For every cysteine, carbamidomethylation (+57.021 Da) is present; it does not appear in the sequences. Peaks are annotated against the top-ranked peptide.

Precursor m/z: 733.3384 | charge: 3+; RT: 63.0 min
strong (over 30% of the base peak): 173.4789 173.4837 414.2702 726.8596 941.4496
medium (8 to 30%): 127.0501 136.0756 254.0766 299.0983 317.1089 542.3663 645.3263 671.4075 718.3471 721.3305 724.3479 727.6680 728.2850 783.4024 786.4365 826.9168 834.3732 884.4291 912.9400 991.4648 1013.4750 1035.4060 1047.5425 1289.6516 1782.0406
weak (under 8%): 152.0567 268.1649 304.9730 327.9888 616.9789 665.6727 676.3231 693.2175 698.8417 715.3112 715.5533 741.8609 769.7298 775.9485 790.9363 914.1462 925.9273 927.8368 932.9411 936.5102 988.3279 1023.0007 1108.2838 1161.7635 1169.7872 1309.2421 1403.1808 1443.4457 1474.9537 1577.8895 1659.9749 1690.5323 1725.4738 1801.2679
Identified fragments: {"136.0756": "immonium Y", "268.1649": "PGL internal", "299.0983": "b4-H2O", "317.1089": "b4", "414.2702": "y4", "542.3663": "y5", "645.3263": "y12^2", "671.4075": "y6", "718.3471": "y13-NH3^2", "726.8596": "y13^2", "727.6680": "prec-NH3^3", "728.2850": "b9-H2O", "783.4024": "y14^2", "786.4365": "y7", "826.9168": "y15^2", "884.4291": "y16^2", "912.9400": "y17^2", "932.9411": "y18-NH3^2", "941.4496": "y18^2", "1013.4750": "y20^2", "1047.5425": "y9", "1289.6516": "y12"}
Candidate sequences:
  GDGSGGDSIYGGQFNDEKPGLK, probability 99%
PTMs: none
Monoisotopic mass: 2196.9924 Da
Precursor error: +0.5 ppm
Bond coverage: 13 of 21
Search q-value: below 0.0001
Protein: Peptidyl-prolyl cis-trans isomerase (CHLRE_14g619300v5, A0A2K3CXU9)
Organism: Chlamydomonas reinhardtii
Precursor neutral mass: 2196.993 Da
Residues whose order the peaks leave open: G1-D2, G3-S4, G11-Q13, F14-N15, P19-K22

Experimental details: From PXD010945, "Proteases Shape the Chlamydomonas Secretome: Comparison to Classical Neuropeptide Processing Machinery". In terms of species, the sample is from Chlamydomonas reinhardtii. Sample details: material: soluble secretome of mating gametes; extract: SDS-PAGE gel slice, tryptic digest. The proteins underwent trypsin digestion. Mass spectrometer: Orbitrap Fusion. Fragmentation method: HCD.